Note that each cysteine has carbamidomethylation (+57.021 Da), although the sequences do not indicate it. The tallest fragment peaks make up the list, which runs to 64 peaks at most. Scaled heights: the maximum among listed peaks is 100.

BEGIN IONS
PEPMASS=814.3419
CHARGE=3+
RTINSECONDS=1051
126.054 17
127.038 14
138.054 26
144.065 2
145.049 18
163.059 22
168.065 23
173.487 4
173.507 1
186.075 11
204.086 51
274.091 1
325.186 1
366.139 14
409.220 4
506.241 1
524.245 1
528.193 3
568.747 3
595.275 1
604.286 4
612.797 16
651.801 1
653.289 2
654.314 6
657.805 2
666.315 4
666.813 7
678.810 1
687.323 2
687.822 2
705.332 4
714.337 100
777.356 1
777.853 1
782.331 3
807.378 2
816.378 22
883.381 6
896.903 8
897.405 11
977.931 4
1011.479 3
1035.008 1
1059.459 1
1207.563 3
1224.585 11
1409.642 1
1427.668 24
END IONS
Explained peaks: 409.220: y3 +YAR, 524.245: y4 +D, 653.289: y5 +E, 782.331: y6 +E, 883.381: y7 +T, 1011.479: y8 +K, 506.241: y8^2+, 816.378: b7, 325.186: b3-NH3, 138.054: HexNAc fragment, 144.065: HexNAc fragment, 168.065: HexNAc-2H2O, 186.075: HexNAc-H2O, 204.086: HexNAc, 366.139: HexHexNAc, 528.193: Hex2HexNAc, 612.797: Y0^2+, 714.337: Y1^2+, 896.903: Y3^2+, 977.931: Y4^2+, 1224.585: Y0, 1427.668: Y1, 897.405: Y3^2+ 13C
Ranking:
  VN[Glycan:HexNAc2Hex5]KTEEDYAR - high
Precursor error: +1.1 ppm; Matched intensity: 74%; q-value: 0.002; Organism: Mus musculus

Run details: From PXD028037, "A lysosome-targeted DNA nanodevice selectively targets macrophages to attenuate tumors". Sample species: Mus musculus. The sample was digested using trypsin. The measurements used Orbitrap Fusion Lumos as the mass spectrometer and HCD for fragmentation.